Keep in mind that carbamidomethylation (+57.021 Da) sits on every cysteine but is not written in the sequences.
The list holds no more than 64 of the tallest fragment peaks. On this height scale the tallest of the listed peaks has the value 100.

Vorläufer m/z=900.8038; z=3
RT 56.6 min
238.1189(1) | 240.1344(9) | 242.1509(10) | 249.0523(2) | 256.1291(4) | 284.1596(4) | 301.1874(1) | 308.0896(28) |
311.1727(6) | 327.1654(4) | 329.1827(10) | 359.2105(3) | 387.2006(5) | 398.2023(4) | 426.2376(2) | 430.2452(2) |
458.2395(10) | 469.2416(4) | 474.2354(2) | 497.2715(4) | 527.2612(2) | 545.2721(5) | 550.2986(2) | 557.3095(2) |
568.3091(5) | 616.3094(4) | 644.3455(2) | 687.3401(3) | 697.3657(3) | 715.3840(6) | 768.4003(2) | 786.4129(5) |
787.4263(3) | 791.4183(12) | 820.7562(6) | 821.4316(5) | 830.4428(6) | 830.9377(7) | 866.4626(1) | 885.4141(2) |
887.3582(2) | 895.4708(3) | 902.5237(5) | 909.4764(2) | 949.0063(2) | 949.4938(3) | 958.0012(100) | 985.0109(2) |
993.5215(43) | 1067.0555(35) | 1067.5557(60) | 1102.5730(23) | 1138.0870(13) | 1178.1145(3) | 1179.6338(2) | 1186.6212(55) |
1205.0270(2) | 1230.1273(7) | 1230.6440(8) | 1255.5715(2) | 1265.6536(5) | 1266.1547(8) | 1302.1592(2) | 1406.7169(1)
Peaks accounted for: 1406.7169 y14, 830.4428 y16 2+, 909.4764 y18 2+, 958.0012 y19 2+, 993.5215 y20 2+, 1067.0555 y21 2+, 1102.5730 y22 2+, 1138.0870 y23 2+, 1186.6212 y24 2+, 1230.1273 y25 2+, 1265.6536 y26 2+, 242.1509 b3, 329.1827 b4, 426.2376 b5, 497.2715 b6, 568.3091 b7, 715.3840 b8, 786.4129 b9, 821.4316 y16-H2O 2+, 949.0063 y19-H2O 2+, 949.4938 y19-NH3 2+, 985.0109 y20-NH3 2+, 1178.1145 y24-NH3 2+, 311.1727 b4-H2O, 550.2986 b7-H2O, 697.3657 b8-H2O, 768.4003 b9-H2O, 301.1874 a4, 238.1189 internal ASP-H2O, 240.1344 internal PAA, 256.1291 internal ASP, 327.1654 internal AASP, 458.2395 internal PAAFA, 830.9377 y16 2+ isotope, 1067.5557 y21 2+ isotope, 1266.1547 y26 2+ isotope
Assignment: VAASPAAFAPSAPRPPSGQAAQGTHSIR
Match confidence: 90%
Modifications: none
Elemental formula: C117H186N38O36
Monoisotopic mass: 2699.3892 Da
Explained intensity: 80%
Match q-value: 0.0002
Organism: Ixodes scapularis
Observed mass: 2699.390 Da

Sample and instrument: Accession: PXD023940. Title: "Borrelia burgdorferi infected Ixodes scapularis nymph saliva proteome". enzyme=trypsin. Which instrument? Q Exactive.